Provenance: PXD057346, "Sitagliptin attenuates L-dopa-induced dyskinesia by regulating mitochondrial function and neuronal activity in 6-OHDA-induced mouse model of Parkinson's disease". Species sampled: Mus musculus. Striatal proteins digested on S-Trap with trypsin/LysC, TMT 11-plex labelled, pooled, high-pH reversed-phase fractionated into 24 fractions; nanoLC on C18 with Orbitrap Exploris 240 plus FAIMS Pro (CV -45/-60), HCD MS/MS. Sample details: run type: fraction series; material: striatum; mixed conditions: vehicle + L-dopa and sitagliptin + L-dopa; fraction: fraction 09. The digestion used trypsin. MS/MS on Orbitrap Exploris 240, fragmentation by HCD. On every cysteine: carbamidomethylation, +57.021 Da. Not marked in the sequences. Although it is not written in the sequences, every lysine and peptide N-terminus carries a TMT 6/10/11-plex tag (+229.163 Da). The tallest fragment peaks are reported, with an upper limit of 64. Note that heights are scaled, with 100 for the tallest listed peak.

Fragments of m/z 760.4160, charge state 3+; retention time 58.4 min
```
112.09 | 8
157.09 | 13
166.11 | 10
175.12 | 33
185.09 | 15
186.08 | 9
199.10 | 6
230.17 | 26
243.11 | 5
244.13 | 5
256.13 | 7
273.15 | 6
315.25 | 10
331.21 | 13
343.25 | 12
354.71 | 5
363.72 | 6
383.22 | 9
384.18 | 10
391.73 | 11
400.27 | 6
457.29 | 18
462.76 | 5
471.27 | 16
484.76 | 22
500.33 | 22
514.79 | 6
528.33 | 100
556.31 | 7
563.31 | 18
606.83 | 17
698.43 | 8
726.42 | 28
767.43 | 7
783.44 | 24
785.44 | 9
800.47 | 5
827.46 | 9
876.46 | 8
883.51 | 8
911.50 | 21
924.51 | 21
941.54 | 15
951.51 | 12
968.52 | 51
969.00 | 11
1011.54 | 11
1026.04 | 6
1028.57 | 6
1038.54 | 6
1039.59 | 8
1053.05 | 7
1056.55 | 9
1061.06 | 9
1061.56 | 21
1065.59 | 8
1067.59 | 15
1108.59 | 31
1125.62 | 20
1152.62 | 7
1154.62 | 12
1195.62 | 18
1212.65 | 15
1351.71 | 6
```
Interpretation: LGGAPTGQGVSPSPSAILERR
Probability correct: 0.99
Modified residues: only the fixed ones | Chemical formula: C95[13C]4H168N29[15N]O31 | Share of listed intensity explained: 82% | Protein: SRC kinase signaling inhibitor 1 (Srcin1, Q9QWI6) | Protein positions: 420-440 | Measured neutral mass: 2278.226 Da | Order taken from the database: P5-T6, P14-E19
Peak annotations:
528.33,b4
968.52,b9
175.12,y1
1108.59,y10-17
726.42,b6
230.17,tag ion
783.44,b7
500.33,a4
911.50,b8
924.51,y8-17
1125.62,y10
1195.62,y11-17
457.29,b3
563.31,y10^2
606.83,y11^2
471.27,y8^2
185.09,SP internal
1212.65,y11
1067.59,b10
941.54,y8
157.09,GV internal
331.21,y2
1154.62,b11
343.25,b1
1011.54,y9-17
969.00,y20^2
166.11,y2^2
315.25,a1
384.18,PTGQ internal
827.46,y7-17
186.08,GQ internal
112.09,immonium R-17
876.46,y17^2
1039.59,a10
698.43,a6
883.51,a8
556.31,y4-17
256.13,PTG internal
1028.57,y9
1351.71,y13-17
199.10,PT internal
400.27,b2
514.79,y9^2
462.76,y8-17^2
244.13,GVS internal
243.11,GQG internal